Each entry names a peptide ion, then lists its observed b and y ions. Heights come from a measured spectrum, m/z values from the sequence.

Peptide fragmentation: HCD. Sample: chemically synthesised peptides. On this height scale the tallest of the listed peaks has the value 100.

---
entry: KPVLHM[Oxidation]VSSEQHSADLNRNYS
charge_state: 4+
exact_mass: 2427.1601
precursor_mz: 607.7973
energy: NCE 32
mass: [106.0499,226.1550,269.1132,288.1868,325.2234,361.7045,383.6957,411.2387,438.3075,454.7548,463.9030,492.9136,498.2708,539.2573,554.9350,562.7921,575.3664,588.7733,626.8214,652.8026,653.3002,664.2939,695.3508,701.9886,717.3239,720.6920,735.0114,760.8398,766.3842,767.3623,804.3558,831.8989,853.8901,881.4112,927.4078,952.4483,995.9373,1039.4803,1176.5392]
intensity: [20,7,8,34,4,48,4,14,13,7,8,11,5,6,8,15,28,31,15,10,24,16,5,15,5,3,7,24,31,100,58,4,24,29,12,35,6,44,8]
ann: ["y1","b2","y2","b5^2","b3","b6^2","y6^2","b7^2","b4","b8^2","b12^3","b13^3","b9^2","y4","b15^3","b10^2","b5","y10^2","b11^2","y11^2","y5","y17^3","b12^2","y18^3","y12^2","b19^3","y19^3","y13^2","y6","y20^3","y14^2","b15^2","y15^2","y7","y16^2","y8","y17^2","y9","y10"]

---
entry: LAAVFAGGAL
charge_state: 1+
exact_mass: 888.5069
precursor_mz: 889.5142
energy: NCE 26
mass: [185.1284,203.1390,256.1656,260.1605,317.1819,355.2340,388.2191,502.3024,535.2875,573.3395,630.3610,634.3559,687.3824,705.3930,758.4196,776.4301]
intensity: [7,3,44,3,13,50,30,71,100,69,30,21,71,11,91,2]
ann: ["b2","y2","b3","y3","y4","b4","y5","b5","y6","b6","b7","y7","b8","y8","b9","y9"]

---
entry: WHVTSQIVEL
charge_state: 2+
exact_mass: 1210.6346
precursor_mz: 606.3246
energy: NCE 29
mass: [132.1019,261.1445,324.1455,360.2129,370.1797,423.2139,426.7218,476.2560,524.2616,739.3522,852.4363,951.5047,1080.5472]
intensity: [20,19,8,9,3,5,11,8,5,47,100,62,20]
ann: ["y1","y2","b2","y3","b6^2","b3","b7^2","b8^2","b4","b6","b7","b8","b9"]

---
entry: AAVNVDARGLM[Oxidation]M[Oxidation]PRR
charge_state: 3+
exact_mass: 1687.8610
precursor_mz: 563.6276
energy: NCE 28
mass: [143.0815,175.1190,214.6400,242.1499,356.1928,428.2728,446.7282,455.2613,560.2973,570.2882,617.8108,667.3450,724.3665,757.8820,773.9007]
intensity: [64,85,7,38,34,10,5,15,75,15,53,33,100,11,37]
ann: ["b2","y1","y3^2","b3","b4","y3","y7^2","b5","y9^2","b6","y10^2","y11^2","y12^2","b14^2","y13^2"]

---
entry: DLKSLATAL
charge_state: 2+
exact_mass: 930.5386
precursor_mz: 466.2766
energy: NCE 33
mass: [132.1019,203.1390,229.1183,357.2133,375.2238,444.2453,557.3293,628.3665,703.4349,729.4141,800.4512]
intensity: [100,38,11,9,4,11,22,21,9,20,8]
ann: ["y1","y2","b2","b3","y4","b4","b5","b6","y7","b7","b8"]

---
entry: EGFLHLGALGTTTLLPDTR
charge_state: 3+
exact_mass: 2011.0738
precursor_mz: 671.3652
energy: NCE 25
mass: [175.1190,244.6268,276.1666,301.1689,334.1397,391.1936,408.2347,458.7585,488.2463,498.2691,548.7929,584.2827,594.3351,599.3168,601.3304,649.8406,658.3644,697.3668,706.3826,714.4145,762.9247,815.4622,825.4254,916.5098,938.5094,942.0229,995.5309,1017.5575,1074.5790,1096.5786,1197.6262,1298.6740,1411.7579,1524.8420]
intensity: [1,8,31,6,2,2,2,3,100,2,5,3,1,3,61,8,1,23,7,36,3,27,6,11,7,1,8,1,2,5,3,3,4,1]
ann: ["y1","y4^2","y2","y5^2","b3","y3","y7^2","y8^2","y4","b10^2","b11^2","b5","y11^2","b12^2","y5","b13^2","y13^2","b6","b14^2","y6","b15^2","y7","b8","y8","b9","y18^2","b10","y9","y10","b11","b12","b13","b14","b15"]

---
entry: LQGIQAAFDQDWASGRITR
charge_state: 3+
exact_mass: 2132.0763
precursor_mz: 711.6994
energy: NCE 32
mass: [175.1190,242.1499,276.1666,299.1714,389.2507,412.2554,473.7645,531.2780,540.3140,595.3073,652.8207,726.3549,761.8735,797.3920,829.4567,861.4213,917.9634,946.4741,1010.5034,1072.5422,1189.6073]
intensity: [16,57,3,58,2,8,27,3,2,38,10,21,34,45,5,54,12,100,3,3,2]
ann: ["y1","b2","y2","b3","y3","b4","y8^2","y9^2","b5","y10^2","y11^2","y12^2","y13^2","y14^2","b8","y15^2","y16^2","y17^2","y18^2","b10","y10"]